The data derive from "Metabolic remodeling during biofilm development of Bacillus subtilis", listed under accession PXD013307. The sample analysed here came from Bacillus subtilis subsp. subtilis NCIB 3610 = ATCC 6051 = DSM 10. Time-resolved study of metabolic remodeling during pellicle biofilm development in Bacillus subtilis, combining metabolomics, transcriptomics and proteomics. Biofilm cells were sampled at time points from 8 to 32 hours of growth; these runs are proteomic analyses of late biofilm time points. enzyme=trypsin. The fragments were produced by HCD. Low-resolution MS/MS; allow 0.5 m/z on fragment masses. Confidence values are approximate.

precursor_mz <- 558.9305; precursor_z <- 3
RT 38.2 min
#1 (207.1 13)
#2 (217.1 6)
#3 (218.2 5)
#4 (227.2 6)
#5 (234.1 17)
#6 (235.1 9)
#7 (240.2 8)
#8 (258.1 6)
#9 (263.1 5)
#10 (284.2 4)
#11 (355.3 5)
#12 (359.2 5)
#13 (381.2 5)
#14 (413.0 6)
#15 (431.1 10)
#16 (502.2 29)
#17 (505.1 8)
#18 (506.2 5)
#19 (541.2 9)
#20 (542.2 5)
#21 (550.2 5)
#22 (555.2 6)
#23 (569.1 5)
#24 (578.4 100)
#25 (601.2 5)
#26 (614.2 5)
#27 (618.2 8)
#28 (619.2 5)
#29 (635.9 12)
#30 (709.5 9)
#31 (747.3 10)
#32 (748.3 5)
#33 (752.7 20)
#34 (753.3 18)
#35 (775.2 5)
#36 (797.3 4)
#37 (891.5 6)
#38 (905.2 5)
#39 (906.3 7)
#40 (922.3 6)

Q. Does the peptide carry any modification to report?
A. No, nothing to report.

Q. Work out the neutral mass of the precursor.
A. Result 1673.770 Da; calc: (m/z − 1.00728) × 3.

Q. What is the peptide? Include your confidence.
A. GLSFDPGREDGYFSK (99%)

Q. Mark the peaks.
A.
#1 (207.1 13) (?)
#2 (217.1 6) (y2-NH3)
#3 (218.2 5) (?)
#4 (227.2 6) (?)
#5 (234.1 17) (y2)
#6 (235.1 9) (?)
#7 (240.2 8) (b3-H2O)
#8 (258.1 6) (b3)
#9 (263.1 5) (?)
#10 (284.2 4) (?)
#11 (355.3 5) (?)
#12 (359.2 5) (?)
#13 (381.2 5) (y3)
#14 (413.0 6) (?)
#15 (431.1 10) (?)
#16 (502.2 29) (b5-H2O or y13³⁺)
#17 (505.1 8) (?)
#18 (506.2 5) (?)
#19 (541.2 9) (?)
#20 (542.2 5) (?)
#21 (550.2 5) (?)
#22 (555.2 6) (?)
#23 (569.1 5) (?)
#24 (578.4 100) (y10²⁺)
#25 (601.2 5) (y5)
#26 (614.2 5) (?)
#27 (618.2 8) (?)
#28 (619.2 5) (?)
#29 (635.9 12) (y11²⁺)
#30 (709.5 9) (y12²⁺)
#31 (747.3 10) (?)
#32 (748.3 5) (?)
#33 (752.7 20) (y13²⁺)
#34 (753.3 18) (?)
#35 (775.2 5) (?)
#36 (797.3 4) (?)
#37 (891.5 6) (?)
#38 (905.2 5) (?)
#39 (906.3 7) (?)
#40 (922.3 6) (?)

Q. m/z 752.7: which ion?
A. What appears at m/z 752.7 is y13²⁺, namely the last 13 residues (SFDPGREDGYFSK), charge 2+.

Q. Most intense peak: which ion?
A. The peak at m/z 578.4 is the ion y10²⁺, which here means the last 10 residues (PGREDGYFSK), charge 2+.

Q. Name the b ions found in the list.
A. b3.